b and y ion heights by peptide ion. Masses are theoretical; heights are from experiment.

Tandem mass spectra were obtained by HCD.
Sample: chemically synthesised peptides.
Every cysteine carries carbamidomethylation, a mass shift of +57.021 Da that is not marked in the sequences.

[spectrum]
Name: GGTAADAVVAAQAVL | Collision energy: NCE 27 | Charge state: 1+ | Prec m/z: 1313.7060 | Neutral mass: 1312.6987
m/z                   Relative intensity    Ion
287.135               3                     b4+
358.172               7                     b5+
430.266               3                     y4+
473.199               12                    b6+
544.236               30                    b7+
643.305               85                    b8+
742.373               70                    b9+
813.410               71                    b10+
884.447               63                    b11+
956.541               2                     y10+
1012.506              44                    b12+
1083.543              100                   b13+
1182.611              36                    b14+

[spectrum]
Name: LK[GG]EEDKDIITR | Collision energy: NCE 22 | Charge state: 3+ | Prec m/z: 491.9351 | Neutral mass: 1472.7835
m/z                   Relative intensity    Ion
175.119               7                     y1+
195.129               1                     y3++
243.140               4                     b3++
251.671               1                     y4++
276.167               17                    y2+
309.184               3                     y5++
356.229               23                    b2+
373.232               24                    y6++
389.251               75                    y3+
429.222               17                    b6++
430.745               70                    y7++
485.272               11                    b3+
486.735               79                    b7++
495.267               15                    y8++
502.335               44                    y4+
543.277               44                    b8++
559.788               100                   y9++
599.819               7                     b9++
614.314               26                    b4+
617.362               66                    y5+
650.343               2                     b10++
680.857               95                    y10++
729.341               26                    b5+
857.436               6                     b6+
972.463               8                     b7+

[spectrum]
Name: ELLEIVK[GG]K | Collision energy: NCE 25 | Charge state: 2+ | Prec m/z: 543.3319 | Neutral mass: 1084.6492
m/z                   Relative intensity    Ion
147.113               12                    y1+
243.134               81                    b2+
356.218               19                    b3+
365.727               1                     y5++
389.251               30                    y2+
422.269               36                    y6++
478.811               6                     y7++
485.261               16                    b4+
488.319               70                    y3+
598.345               7                     b5+
601.403               85                    y4+
697.413               5                     b6+
730.446               100                   y5+
843.530               81                    y6+
939.551               4                     b7+
956.614               1                     y7+

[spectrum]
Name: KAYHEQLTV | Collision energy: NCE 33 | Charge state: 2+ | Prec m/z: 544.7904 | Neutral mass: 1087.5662
m/z                   Relative intensity    Ion
110.071               9                     imm(H)
118.086               21                    y1+
200.139               3                     b2+
219.134               85                    y2+
315.156               10                    b5++
332.218               4                     y3+
363.203               6                     b3+
379.185               100                   b6++
435.727               44                    b7++
486.251               28                    b8++
500.262               24                    b4+
629.304               34                    b5+
726.378               7                     y6+
757.363               59                    b6+
870.447               54                    b7+
889.441               4                     y7+
960.479               4                     y8+
971.495               14                    b8+

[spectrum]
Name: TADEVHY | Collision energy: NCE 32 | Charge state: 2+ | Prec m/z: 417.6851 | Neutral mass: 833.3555
m/z                   Relative intensity    Ion
173.092               25                    b2+
182.081               3                     y1+
288.119               5                     b3+
319.140               100                   y2+
418.208               16                    y3+
547.251               8                     y4+
662.278               34                    y5+
733.315               19                    y6+

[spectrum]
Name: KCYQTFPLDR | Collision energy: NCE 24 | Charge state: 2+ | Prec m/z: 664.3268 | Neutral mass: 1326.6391
m/z                   Relative intensity    Ion
175.119               67                    y1+
289.133               33                    b2+
500.283               67                    y4+
647.351               33                    y5+
748.399               67                    y6+
876.457               33                    y7+
1039.521              100                   y8+
1199.551              100                   y9+

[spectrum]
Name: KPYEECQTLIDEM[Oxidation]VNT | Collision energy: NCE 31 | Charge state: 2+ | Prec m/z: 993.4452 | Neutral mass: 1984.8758
m/z                   Relative intensity    Ion
120.066               4                     y1+
226.155               14                    b2+
234.108               32                    y2+
333.177               10                    y3+
389.218               11                    b3+
480.212               8                     y4+
518.261               12                    b4+
518.724               11                    b8++
575.266               14                    b9++
609.255               3                     y5+
631.808               8                     b10++
647.304               21                    b5+
689.321               30                    b11++
753.843               19                    b12++
807.334               18                    b6+
827.360               10                    b13++
837.366               4                     y7+
935.393               28                    b7+
1036.440              35                    b8+
1149.525              83                    b9+
1262.609              100                   b10+
1377.635              33                    b11+
1506.678              20                    b12+
1653.714              7                     b13+
1752.782              5                     b14+

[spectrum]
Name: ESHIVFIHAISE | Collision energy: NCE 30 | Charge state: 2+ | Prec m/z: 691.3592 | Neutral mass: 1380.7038
m/z                   Relative intensity    Ion
148.060               12                    y1+
217.082               5                     b2+
235.092               32                    y2+
348.177               4                     y3+
354.141               54                    b3+
419.214               4                     y4+
467.225               26                    b4+
482.256               84                    b8++
517.775               100                   b9++
556.273               19                    y5+
566.293               15                    b5+
574.317               17                    b10++
583.322               19                    y10++
617.833               12                    b11++
626.838               5                     y11++
669.357               8                     y6+
713.362               15                    b6+
816.425               11                    y7+
826.446               23                    b7+
915.493               20                    y8+
963.505               6                     b8+
1028.578              9                     y9+
1034.542              6                     b9+
1147.626              3                     b10+

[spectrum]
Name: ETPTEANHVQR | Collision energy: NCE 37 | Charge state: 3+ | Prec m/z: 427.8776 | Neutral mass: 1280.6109
m/z                   Relative intensity    Ion
175.119               81                    y1+
231.098               34                    b2+
270.156               32                    y4++
303.178               62                    y2+
402.246               75                    y3+
427.217               16                    y7++
477.741               25                    y8++
539.305               57                    y4+
653.348               60                    y5+
724.385               100                   y6+
853.427               72                    y7+
954.475               73                    y8+

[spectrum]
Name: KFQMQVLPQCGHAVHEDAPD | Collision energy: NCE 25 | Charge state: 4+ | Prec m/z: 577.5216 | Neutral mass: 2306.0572
m/z                   Relative intensity    Ion
134.045               7                     y1+
231.098               42                    y2+
302.135               7                     y3+
332.168               15                    b5++
381.702               7                     b6++
404.229               5                     b3+
438.244               2                     b7++
478.202               6                     y13+++
535.270               9                     b4+
663.328               24                    b5+
668.273               2                     y12++
669.317               5                     b17+++
683.263               4                     y6+
692.996               5                     b18+++
716.799               100                   y13++
762.397               47                    b6+
773.341               9                     y14++
782.332               1                     y7+
822.875               2                     y15++
875.481               4                     b7+